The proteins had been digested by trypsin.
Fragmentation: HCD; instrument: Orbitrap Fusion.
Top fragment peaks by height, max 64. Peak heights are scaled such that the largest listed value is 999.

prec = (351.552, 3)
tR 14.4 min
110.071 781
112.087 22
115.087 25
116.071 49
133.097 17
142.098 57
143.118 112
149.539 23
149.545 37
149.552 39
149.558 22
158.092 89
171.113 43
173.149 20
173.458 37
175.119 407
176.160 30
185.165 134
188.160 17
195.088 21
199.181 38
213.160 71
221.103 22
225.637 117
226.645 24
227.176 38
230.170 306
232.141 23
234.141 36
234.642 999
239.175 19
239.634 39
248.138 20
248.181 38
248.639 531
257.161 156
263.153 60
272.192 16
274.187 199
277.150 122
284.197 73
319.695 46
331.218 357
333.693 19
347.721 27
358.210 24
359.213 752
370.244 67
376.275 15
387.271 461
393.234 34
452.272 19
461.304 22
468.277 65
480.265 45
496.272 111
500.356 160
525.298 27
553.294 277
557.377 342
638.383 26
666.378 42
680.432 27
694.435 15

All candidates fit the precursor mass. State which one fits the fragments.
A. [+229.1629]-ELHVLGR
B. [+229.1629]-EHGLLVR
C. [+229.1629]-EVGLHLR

B. Series b and y, matched ions: 5 for A, 14 for B and 4 for C.

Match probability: 99%
Fragment assignments: [(110.071, "immonium H"), (359.213, "b1"), (248.639, "b2^2"), (387.271, "y3"), (175.119, "y1"), (331.218, "a1"), (557.377, "y5"), (230.170, "cleaved tag"), (553.294, "b3"), (274.187, "y2"), (500.356, "y4"), (257.161, "y2-NH3"), (185.165, "int LV-CO"), (277.150, "b3^2"), (143.118, "int GL-CO"), (496.272, "b2"), (158.092, "y1-NH3"), (284.197, "int GLL"), (213.160, "int LV"), (370.244, "y3-NH3"), (468.277, "a2"), (171.113, "int GL"), (666.378, "b4"), (239.634, "b2-H2O^2"), (227.176, "int LL"), (199.181, "int LL-CO"), (525.298, "a3"), (347.721, "y6^2"), (638.383, "a4"), (112.087, "immonium R-NH3"), (195.088, "int HG"), (333.693, "b4^2"), (694.435, "y6")]